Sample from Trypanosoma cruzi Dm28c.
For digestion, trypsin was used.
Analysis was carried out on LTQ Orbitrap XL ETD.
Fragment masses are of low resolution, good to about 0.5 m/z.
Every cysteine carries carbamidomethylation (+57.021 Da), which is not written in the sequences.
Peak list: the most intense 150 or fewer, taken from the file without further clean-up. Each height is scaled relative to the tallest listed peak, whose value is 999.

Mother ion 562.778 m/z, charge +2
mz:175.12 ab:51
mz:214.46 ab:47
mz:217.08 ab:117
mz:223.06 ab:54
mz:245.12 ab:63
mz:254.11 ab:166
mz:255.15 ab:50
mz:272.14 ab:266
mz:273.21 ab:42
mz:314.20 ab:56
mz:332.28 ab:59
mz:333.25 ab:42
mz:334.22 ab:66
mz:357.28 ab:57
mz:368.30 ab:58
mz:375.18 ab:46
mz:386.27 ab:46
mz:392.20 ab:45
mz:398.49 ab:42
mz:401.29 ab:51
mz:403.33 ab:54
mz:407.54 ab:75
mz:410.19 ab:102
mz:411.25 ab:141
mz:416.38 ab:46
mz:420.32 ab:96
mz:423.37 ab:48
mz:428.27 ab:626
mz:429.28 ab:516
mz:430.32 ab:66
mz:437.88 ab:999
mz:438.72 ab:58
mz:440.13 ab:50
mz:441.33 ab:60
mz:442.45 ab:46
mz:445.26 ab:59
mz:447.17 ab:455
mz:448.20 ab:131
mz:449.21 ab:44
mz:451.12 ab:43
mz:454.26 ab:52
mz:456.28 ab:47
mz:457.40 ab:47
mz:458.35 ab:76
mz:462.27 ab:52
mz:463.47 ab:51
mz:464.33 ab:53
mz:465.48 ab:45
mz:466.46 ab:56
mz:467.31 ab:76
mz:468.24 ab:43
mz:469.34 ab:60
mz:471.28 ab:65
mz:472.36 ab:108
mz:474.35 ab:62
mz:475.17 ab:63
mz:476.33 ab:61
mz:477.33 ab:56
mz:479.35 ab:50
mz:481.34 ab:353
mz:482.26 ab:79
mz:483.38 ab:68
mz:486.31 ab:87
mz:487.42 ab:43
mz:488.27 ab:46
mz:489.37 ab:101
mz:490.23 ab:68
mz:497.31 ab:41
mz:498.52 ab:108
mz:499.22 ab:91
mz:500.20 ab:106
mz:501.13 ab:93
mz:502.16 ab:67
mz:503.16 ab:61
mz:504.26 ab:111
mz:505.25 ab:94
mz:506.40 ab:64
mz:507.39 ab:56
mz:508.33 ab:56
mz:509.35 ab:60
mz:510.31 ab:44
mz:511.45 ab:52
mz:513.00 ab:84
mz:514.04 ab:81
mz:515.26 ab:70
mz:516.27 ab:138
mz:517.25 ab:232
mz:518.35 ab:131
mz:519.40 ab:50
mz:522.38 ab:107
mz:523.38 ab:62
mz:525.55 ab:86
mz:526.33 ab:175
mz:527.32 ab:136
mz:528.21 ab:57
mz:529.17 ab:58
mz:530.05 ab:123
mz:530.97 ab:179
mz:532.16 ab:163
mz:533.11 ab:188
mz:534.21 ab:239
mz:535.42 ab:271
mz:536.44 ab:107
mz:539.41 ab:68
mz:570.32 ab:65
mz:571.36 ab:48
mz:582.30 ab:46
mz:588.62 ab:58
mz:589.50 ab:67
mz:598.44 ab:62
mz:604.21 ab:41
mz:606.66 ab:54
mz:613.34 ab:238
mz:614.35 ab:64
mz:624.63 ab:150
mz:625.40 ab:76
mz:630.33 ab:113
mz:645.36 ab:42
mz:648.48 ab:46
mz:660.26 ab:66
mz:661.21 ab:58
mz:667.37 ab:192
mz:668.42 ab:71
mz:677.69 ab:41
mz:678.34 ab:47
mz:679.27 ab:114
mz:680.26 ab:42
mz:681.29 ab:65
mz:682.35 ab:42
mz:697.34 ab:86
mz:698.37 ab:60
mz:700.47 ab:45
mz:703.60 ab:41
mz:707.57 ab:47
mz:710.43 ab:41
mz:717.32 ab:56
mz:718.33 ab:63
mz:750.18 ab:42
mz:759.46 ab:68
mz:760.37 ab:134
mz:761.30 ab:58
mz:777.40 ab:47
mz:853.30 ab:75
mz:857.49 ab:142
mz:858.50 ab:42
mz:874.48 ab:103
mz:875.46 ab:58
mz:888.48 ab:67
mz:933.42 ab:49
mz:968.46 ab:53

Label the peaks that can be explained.
m/z 175.12: y1 +R
m/z 272.14: y2 +P
m/z 428.27: y3 +R
m/z 630.33: y5 +SD
m/z 777.40: y6 +F
m/z 874.48: y7 +P
m/z 437.88: y7(2+)
m/z 481.34: y8(2+) +S
m/z 582.30: b5
m/z 697.34: b6 +D
m/z 853.30: b7 +R
m/z 254.11: y2-H2O
m/z 410.19: y3-H2O
m/z 411.25: y3-NH3
m/z 613.34: y5-NH3
m/z 760.37: y6-NH3
m/z 679.27: b6-H2O
m/z 933.42: b8-NH3
m/z 223.06: a2
m/z 614.35: y5-NH3 iso1
m/z 680.26: b6-H2O iso1
m/z 761.30: y6-NH3 iso1
m/z 875.46: y7 iso1

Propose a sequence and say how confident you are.
YSPFSDRPR (prob. 95%)

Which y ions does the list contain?
y1, y2, y3, y5, y6, y7 and y8.

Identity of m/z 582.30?
The peak at m/z 582.30 is b5: the first 5 residues (YSPFS), charge 1+.

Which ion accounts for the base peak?
The peak at m/z 437.88 is assigned to y7(2+), which represents the last 7 residues (PFSDRPR), charge 2+.

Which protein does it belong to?
Thiol-dependent reductase 1 (TCDM_06784, V5DBY4), residues 235 to 243.